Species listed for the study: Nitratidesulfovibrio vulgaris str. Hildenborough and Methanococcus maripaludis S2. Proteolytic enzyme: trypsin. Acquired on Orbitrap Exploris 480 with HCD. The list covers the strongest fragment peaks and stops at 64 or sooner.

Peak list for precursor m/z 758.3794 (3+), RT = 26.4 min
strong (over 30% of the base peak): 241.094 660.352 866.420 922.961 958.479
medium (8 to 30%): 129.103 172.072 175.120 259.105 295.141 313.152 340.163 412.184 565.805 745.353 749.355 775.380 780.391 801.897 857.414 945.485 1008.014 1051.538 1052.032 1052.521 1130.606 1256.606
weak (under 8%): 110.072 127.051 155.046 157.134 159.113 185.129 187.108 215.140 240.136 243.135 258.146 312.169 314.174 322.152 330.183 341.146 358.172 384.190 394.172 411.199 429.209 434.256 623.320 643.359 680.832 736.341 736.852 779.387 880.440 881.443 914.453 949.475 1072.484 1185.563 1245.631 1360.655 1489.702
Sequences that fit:
* GNSVAIEIEDDGKGIDPEKMR (firm, 99%)
Modifications: none | Monoisotopic mass: 2272.1005 Da | Error: +7.0 ppm | Cleavages seen: 15 of 20 | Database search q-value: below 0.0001 | From protein: Chemotaxis protein CheA (cheA-3, Q72AC5) | Residues: 850-870 | Neutral mass: 2272.116 Da | Residues whose order the peaks leave open: G1-N2, G12-K13, G14-I15, P17-E18, K19-M20
Annotated peaks:
175.12	y1+
434.26	y3+
660.35	y5+
775.38	y6+
945.49	y8+
1130.61	y10+
565.81	y10++
1245.63	y11+
623.32	y11++
1360.66	y12+
680.83	y12++
1489.70	y13+
745.35	y13++
801.90	y14++
866.42	y15++
922.96	y16++
958.48	y17++
1008.01	y18++
1051.54	y19++
172.07	b2+
259.11	b3+
358.17	b4+
429.21	b5+
857.41	y15-H2O++
914.45	y16-NH3++
949.48	y17-H2O++
155.05	b2-NH3+
241.09	b3-H2O+
340.16	b4-H2O+
341.15	b4-NH3+
411.20	b5-H2O+
412.18	b5-NH3+
157.13	internal-AI-CO
159.11	internal-SV-CO
185.13	internal-AI
187.11	internal-SV
215.14	internal-IE-CO
240.14	internal-EK-H2O
243.14	internal-IE
258.15	internal-EK
314.17	internal-AIE
1052.03	y19++ M+1